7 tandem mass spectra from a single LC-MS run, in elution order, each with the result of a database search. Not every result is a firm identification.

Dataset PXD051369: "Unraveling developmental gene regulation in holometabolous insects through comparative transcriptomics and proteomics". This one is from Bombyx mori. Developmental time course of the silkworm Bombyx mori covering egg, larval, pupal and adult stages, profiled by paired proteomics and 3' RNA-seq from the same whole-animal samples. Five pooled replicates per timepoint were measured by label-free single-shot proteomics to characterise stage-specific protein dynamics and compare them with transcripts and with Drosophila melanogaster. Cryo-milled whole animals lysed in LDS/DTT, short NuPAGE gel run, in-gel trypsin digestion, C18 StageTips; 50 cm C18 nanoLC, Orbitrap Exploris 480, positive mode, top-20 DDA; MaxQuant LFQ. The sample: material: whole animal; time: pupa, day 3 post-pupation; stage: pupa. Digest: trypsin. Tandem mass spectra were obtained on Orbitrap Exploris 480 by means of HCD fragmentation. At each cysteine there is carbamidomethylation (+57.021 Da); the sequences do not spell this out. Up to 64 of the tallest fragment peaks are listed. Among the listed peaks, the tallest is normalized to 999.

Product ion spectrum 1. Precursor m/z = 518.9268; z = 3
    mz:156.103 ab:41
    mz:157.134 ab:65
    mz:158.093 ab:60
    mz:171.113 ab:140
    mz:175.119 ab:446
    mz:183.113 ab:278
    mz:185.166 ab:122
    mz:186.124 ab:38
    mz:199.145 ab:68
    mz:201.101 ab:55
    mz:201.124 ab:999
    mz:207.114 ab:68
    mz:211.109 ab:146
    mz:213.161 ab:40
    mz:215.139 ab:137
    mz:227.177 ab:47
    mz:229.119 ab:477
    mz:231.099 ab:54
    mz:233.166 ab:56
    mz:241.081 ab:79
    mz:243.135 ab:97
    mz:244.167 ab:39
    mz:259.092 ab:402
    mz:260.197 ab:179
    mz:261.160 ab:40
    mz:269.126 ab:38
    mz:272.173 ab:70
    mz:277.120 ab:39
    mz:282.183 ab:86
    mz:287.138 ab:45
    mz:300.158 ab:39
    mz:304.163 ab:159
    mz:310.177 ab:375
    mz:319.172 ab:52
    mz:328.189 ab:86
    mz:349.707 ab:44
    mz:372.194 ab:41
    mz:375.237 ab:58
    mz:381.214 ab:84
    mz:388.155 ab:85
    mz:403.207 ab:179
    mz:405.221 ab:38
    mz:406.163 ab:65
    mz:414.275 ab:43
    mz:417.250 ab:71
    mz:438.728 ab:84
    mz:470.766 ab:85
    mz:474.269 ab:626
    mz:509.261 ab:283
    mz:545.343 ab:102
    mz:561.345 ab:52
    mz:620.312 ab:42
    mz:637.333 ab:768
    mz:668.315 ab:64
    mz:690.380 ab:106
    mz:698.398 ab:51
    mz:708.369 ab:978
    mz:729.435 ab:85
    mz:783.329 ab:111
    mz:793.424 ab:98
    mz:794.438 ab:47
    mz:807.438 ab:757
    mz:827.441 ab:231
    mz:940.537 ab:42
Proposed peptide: LADNQWHSVSIER
Conf.: good
Precursor mass error: -0.1 ppm; Intensity explained: 12%; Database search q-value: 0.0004
Peak annotations: y1 = 175.12; y7 = 827.44; y2 = 304.16; y6 = 690.38; y3 = 417.25; a2 = 157.13; y1-17 = 158.09; y2-17 = 287.14; b3 = 300.16; y7-18^2+ = 405.22
Likely interfering peptide: EVVAYGLER [z=2] - b2 = 229.12; b3 = 328.19; y4 = 474.27; y5 = 637.33; y6 = 708.37; y7 = 807.44

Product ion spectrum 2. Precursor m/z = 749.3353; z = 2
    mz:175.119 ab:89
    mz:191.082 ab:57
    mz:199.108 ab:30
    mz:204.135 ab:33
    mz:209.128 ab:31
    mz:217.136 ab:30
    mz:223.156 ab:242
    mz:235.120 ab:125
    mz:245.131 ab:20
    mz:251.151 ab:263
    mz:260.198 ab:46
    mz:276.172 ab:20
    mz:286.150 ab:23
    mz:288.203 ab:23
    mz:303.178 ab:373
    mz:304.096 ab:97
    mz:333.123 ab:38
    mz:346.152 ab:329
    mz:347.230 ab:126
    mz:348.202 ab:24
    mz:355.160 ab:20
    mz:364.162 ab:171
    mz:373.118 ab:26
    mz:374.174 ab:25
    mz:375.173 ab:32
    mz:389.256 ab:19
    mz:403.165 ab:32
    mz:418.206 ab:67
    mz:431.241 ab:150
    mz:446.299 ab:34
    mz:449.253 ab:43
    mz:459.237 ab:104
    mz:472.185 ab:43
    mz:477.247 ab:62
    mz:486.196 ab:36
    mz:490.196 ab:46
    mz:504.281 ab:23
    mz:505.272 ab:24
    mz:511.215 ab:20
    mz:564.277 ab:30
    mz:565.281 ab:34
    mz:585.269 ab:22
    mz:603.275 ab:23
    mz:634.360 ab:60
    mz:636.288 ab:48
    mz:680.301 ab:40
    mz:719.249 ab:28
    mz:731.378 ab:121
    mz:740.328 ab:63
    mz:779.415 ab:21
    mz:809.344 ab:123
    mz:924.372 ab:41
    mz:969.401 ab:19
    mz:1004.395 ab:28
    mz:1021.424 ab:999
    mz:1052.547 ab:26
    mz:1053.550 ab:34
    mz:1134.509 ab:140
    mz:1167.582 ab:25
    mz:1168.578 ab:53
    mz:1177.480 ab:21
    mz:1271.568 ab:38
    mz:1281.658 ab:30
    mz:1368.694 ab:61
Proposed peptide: EPHLPDEFDDQR
Conf.: firm
Precursor mass error: +1.9 ppm; Intensity explained: 69%; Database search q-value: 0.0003; Source protein: CRAL-TRIO domain-containing protein (A0A8R2AJ51)
Peak annotations: y8 = 1021.42; y2 = 303.18; b3-18 = 346.15; internal HL = 251.15; internal HL-28 = 223.16; b3 = 364.16; y9 = 1134.51; internal PH = 235.12; y6 = 809.34; b4-18 = 459.24; y1 = 175.12; y3 = 418.21; p-18^2+ = 740.33; b4 = 477.25; y10^2+ = 636.29; a4 = 449.25; y7 = 924.37; y5 = 680.30; y10 = 1271.57; a2 = 199.11; internal PDEFDD = 719.25; y8-17 = 1004.40; internal PHL = 348.20; y2-17 = 286.15; b10-18 = 1177.48; y8^2+ = 511.22

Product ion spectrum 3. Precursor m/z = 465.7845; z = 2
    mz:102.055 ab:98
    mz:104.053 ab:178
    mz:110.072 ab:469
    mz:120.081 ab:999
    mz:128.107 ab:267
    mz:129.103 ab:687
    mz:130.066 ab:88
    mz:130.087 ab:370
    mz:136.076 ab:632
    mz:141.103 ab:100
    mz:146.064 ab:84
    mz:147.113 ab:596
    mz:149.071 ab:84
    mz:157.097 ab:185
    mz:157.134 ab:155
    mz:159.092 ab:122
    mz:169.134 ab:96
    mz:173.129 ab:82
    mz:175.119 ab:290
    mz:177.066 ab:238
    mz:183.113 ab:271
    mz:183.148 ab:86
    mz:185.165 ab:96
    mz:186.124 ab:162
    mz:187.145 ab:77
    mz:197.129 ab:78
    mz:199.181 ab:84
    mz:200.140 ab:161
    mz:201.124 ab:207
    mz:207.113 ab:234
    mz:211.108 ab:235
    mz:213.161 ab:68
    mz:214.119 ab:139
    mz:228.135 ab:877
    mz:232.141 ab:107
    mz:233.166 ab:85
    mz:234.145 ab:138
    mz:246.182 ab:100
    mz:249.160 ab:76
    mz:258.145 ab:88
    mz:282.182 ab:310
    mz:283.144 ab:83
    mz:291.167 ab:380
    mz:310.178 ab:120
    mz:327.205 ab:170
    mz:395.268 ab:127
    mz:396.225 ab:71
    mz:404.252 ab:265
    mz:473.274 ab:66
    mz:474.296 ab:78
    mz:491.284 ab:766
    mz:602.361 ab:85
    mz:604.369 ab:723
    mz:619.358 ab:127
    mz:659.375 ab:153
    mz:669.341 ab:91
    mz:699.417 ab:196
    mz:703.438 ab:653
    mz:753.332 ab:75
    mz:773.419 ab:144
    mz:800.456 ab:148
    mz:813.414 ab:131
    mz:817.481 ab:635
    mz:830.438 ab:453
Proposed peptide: INVLSLGSK
Conf.: firm
Precursor mass error: -0.1 ppm; Intensity explained: 53%; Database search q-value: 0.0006; Source protein: TRUD domain-containing protein (A0A8R2R3N1)
Peak annotations: b2 = 228.14; y5 = 491.28; y6 = 604.37; y1-18 = 129.10; y7 = 703.44; y8 = 817.48; y1 = 147.11; y3 = 291.17; y1-17 = 130.09; internal LS-18 = 183.11; y4 = 404.25; b2-17 = 211.11; internal LS = 201.12; b3 = 327.21; internal NV-28 = 186.12; a2 = 200.14; y8-17 = 800.46; internal NV = 214.12; y2 = 234.15; b3-17 = 310.18; internal VL-28 = 185.17; internal SLG = 258.15; internal LS-28 = 173.13; internal VL = 213.16; y5-18 = 473.27

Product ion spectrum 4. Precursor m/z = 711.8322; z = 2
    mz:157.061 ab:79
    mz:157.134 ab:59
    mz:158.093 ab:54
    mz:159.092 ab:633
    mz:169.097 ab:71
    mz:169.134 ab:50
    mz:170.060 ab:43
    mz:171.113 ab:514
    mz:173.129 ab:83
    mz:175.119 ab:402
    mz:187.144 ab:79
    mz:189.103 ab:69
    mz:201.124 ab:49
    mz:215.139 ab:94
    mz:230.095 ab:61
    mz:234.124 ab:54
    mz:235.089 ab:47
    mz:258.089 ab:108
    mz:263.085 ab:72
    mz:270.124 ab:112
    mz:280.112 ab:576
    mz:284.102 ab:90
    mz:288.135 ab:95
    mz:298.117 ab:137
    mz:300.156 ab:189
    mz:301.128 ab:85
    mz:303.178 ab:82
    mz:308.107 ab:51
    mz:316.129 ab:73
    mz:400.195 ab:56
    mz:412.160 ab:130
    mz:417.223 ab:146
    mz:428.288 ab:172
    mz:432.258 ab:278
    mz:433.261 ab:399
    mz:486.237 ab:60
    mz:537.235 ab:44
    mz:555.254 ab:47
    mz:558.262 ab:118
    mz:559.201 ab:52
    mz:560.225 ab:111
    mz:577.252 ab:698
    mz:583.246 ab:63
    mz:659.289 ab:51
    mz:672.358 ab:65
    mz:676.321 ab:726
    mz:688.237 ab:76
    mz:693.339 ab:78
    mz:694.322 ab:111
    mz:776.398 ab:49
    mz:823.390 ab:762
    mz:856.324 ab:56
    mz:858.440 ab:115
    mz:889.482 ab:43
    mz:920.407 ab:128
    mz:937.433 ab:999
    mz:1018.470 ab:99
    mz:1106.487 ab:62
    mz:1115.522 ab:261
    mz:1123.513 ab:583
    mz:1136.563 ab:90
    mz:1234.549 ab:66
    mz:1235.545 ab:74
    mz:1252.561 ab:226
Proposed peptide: GIEWNFVCNQR
Conf.: firm
Precursor mass error: -0.8 ppm; Intensity explained: 63%; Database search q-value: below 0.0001
Peak annotations: y7 = 937.43; y6 = 823.39; y5 = 676.32; y4 = 577.25; immonium W = 159.09; y8 = 1123.51; b2 = 171.11; y1 = 175.12; y9 = 1252.56; b3 = 300.16; y3 = 417.22; internal EW-18 = 298.12; y7-17 = 920.41; y4-17 = 560.23; internal EW-28 = 288.14; internal WN = 301.13; y2 = 303.18; y9-18 iso1 = 1235.55; internal EW = 316.13; y9-18 = 1234.55; y8-17 = 1106.49; b4 = 486.24; y3-17 = 400.20; y1-17 = 158.09; y5-17 = 659.29
Likely interfering peptide: CFPCWDEPAIK [z=2] - b2 = 308.11; y4 = 428.29; y6 = 672.36; y7 = 858.44; y8 = 1018.47; y9 = 1115.52

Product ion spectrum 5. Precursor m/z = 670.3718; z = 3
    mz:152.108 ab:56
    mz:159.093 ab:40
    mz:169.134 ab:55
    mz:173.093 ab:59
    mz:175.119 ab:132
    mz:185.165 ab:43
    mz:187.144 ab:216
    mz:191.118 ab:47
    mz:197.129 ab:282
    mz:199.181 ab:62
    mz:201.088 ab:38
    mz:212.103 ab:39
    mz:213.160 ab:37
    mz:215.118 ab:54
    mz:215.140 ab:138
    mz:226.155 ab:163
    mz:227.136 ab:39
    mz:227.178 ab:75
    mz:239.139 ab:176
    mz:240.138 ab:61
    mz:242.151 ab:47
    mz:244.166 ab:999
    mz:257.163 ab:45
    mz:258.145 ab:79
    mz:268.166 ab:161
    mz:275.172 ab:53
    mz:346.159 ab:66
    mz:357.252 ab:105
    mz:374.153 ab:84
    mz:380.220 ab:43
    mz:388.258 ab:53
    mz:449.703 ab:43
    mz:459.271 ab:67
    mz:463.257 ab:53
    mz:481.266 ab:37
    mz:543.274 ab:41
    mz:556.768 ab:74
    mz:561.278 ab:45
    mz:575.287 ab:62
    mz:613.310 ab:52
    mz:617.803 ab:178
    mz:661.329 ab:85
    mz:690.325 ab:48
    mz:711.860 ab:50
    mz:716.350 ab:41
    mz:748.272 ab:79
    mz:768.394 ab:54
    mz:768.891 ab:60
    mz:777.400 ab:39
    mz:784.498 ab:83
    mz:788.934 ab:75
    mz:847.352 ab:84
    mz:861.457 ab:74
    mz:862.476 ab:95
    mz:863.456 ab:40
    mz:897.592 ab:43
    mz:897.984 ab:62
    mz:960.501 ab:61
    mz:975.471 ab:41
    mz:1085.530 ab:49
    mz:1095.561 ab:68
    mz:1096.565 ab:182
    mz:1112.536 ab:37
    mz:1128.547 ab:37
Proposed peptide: LTAFGGHGYAHIINTVLPK
Conf.: firm
Precursor mass error: +2.1 ppm; Intensity explained: 54%; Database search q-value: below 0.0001; Source protein: Phosphotriesterase-related protein (100526775, E5LAN2)
Peak annotations: y2 = 244.17; b2-18 = 197.13; a2 = 187.14; y2-18 = 226.16; b3-18 = 268.17; b2 = 215.14; y3 = 357.25; y16^2+ = 862.48; y7 = 784.50; internal II = 227.18; y15^2+ = 788.93; b11^2+ = 556.77; internal II-28 = 199.18; y17^2+ = 897.98; b15-17^2+ = 768.89; internal TA = 173.09; b15-18^2+ = 768.39; b12^2+ = 613.31; y8 = 897.59; internal VL-28 = 185.17; b10 = 975.47; b15^2+ = 777.40; y2-17 = 227.14; b11 = 1112.54; internal VL = 213.16

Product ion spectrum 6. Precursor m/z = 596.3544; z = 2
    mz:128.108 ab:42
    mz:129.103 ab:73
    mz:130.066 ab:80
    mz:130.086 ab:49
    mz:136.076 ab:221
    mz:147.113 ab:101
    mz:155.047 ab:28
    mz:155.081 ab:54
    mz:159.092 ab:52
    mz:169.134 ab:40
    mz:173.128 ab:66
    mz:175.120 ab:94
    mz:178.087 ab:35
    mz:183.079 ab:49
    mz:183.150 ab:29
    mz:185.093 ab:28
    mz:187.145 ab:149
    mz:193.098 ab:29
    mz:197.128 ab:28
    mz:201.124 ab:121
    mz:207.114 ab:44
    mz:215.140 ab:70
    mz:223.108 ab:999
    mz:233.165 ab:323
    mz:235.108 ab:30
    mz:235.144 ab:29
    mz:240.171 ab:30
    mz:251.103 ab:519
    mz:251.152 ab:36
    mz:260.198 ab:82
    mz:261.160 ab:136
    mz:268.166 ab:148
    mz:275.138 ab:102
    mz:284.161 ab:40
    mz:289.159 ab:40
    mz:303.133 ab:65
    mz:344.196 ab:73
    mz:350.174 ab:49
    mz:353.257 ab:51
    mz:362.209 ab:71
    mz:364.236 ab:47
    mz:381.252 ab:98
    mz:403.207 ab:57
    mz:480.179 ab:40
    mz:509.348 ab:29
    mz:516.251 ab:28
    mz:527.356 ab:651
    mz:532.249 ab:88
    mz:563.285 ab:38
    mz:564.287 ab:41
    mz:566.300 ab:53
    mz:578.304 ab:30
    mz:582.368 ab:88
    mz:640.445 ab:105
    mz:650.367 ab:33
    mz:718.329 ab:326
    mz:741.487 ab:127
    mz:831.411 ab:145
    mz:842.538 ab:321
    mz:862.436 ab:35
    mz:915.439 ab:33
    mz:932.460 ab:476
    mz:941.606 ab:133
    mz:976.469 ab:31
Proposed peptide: SYVTTIPGILK
Conf.: firm
Precursor mass error: +2.7 ppm; Intensity explained: 57%; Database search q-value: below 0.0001; Source protein: MARVEL domain-containing protein (A0A8R2AS88)
Peak annotations: a2 = 223.11; y5 = 527.36; b2 = 251.10; y8 = 842.54; immonium Y = 136.08; internal TI-28 = 187.15; internal IPG = 268.17; y9 = 941.61; y7 = 741.49; internal VT = 201.12; y6 = 640.45; y1 = 147.11; internal IPGI = 381.25; y2 = 260.20; y1-18 = 129.10; internal TI = 215.14; internal VT-28 = 173.13; internal PG = 155.08; b3 = 350.17; y1-17 = 130.09; internal TI-18 = 197.13
Likely interfering peptide: FITLWENNR [z=2] - y1 = 175.12; b2 = 261.16; b3 = 362.21; y3 = 403.21; y4 = 532.25; y5 = 718.33; y6 = 831.41; y7 = 932.46

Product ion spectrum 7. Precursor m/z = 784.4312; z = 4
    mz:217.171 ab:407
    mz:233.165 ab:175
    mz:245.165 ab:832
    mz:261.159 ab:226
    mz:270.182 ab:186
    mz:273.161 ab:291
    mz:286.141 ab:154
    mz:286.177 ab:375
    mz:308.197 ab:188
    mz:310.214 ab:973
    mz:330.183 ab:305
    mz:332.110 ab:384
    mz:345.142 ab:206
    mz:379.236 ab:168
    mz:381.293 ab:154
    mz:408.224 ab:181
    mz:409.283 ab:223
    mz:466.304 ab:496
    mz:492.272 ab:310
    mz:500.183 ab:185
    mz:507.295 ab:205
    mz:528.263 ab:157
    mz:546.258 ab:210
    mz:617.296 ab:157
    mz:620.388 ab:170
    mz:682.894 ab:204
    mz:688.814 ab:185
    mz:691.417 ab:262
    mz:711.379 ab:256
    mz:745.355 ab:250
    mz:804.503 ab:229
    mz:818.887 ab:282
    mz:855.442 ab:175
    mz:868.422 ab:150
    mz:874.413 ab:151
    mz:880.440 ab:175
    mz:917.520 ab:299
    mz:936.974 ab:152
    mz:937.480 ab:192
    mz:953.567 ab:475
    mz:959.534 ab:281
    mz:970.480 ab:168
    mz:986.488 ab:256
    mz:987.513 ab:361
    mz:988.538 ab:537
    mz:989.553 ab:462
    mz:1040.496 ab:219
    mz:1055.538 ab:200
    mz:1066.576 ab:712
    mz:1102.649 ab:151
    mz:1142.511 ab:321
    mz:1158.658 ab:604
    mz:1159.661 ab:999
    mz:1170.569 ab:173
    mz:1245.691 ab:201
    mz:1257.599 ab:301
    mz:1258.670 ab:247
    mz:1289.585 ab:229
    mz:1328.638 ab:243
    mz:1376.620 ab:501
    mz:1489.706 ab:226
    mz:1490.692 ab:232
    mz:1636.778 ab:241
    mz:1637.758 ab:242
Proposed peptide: SVVLSAFSVLPPLAQLALASDGETHEELLK
Conf.: tentative
Peak annotations: y20^2+ = 1066.58; b3 = 286.18; y11 = 1257.60; y20^3+ = 711.38; y12 = 1328.64; y9 = 1055.54; y10 = 1170.57